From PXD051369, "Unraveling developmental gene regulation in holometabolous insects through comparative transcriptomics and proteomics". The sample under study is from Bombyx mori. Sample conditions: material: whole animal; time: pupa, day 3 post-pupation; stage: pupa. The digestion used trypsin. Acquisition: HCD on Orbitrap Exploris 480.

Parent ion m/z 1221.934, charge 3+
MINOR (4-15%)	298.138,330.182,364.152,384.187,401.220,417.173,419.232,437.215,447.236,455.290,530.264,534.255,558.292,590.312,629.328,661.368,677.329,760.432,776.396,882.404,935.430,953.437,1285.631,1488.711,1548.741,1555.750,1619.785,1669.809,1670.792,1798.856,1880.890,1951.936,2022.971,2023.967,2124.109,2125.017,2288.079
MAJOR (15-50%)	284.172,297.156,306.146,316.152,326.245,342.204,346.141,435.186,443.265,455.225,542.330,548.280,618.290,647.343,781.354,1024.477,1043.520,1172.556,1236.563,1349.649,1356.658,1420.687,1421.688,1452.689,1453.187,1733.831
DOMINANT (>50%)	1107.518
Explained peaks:
mz,ion
284.172,y2 +HK
447.236,y3 +Y
548.280,y4 +T
677.329,y5 +E
776.396,y6 +V
1107.518,y9 +PSM[Oxidation]
1236.563,y10 +E
1349.649,y11 +L
1420.687,y12 +A
1548.741,y13 +Q
1619.785,y14 +A
1733.831,y15 +N
1880.890,y16 +F
1951.936,y17 +A
2022.971,y18 +A
1452.689,y26^2+
326.245,b3 +ILV
455.290,b4 +E
542.330,b5 +S
760.432,b7 +FA
1043.520,y9-CH4SO
297.156,PAQ internal
306.146,SFA internal
316.152,VES internal
342.204,LVE internal
346.141,ESF-H2O internal
364.152,ESF internal
384.187,PAQS internal
455.225,PAQSA internal
618.290,PAQSAY internal
1421.688,y12 iso1
1453.187,y26^2+ iso1
2023.967,y18 iso1
Candidate: ILVESFAPAQSAYYTAAFNAQALEPSM[Oxidation]VETYHK
Match confidence: 99%
PTMs: oxidation on M27
Theoretical neutral mass: 3662.7603 Da
Matched intensity: 65%
Observed mass: 3662.780 Da